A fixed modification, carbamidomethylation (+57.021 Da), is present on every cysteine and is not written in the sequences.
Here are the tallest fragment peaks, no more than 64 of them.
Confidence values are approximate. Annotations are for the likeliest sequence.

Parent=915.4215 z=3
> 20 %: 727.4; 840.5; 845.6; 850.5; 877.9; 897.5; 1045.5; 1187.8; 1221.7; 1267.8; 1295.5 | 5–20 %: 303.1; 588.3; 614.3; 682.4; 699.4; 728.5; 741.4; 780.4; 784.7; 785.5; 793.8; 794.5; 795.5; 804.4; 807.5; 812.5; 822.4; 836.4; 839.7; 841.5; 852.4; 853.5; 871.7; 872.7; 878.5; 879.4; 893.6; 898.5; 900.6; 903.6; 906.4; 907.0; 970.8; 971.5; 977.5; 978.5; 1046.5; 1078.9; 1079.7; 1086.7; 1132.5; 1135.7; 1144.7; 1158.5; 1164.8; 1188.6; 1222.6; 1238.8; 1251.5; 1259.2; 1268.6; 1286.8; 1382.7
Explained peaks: 303.1 (y2), 588.3 (y5), 804.4 (y7), 1045.5 (y9), 1158.5 (y10), 1382.7 (y12), 741.4 (y13^2), 1086.7 (y19^2), 1187.8 (y21^2), 1267.8 (y22^2), 845.6 (y22^3), 877.9 (y23^3), 1132.5 (b10), 793.8 (b14^2), 850.5 (b15^2), 907.0 (b16^2), 970.8 (b17^2), 1078.9 (b19^2), 1135.7 (b20^2), 1221.7 (b22^2), 784.7 (b14-18^2), 1295.5 (y11 or b23^2), 1046.5 (y9 isotope)
Assignment: LPCSDNCTALMVSHILQSELGDFH
Match confidence: very strong
Modified residues: only the fixed ones
Molecular formula: C116H182N32O39S3
Theoretical neutral mass: 2743.2404 Da
Precursor error: +0.8 ppm
Precursor neutral mass: 2743.243 Da

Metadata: Experimental condition: run type: standard; material: synthetic tryptic peptide pool. The fragmentation method was CID, and the measurements were made on Orbitrap Fusion ETD. The fragment scans are low resolution (about ±0.5 m/z). Material: synthetic peptides.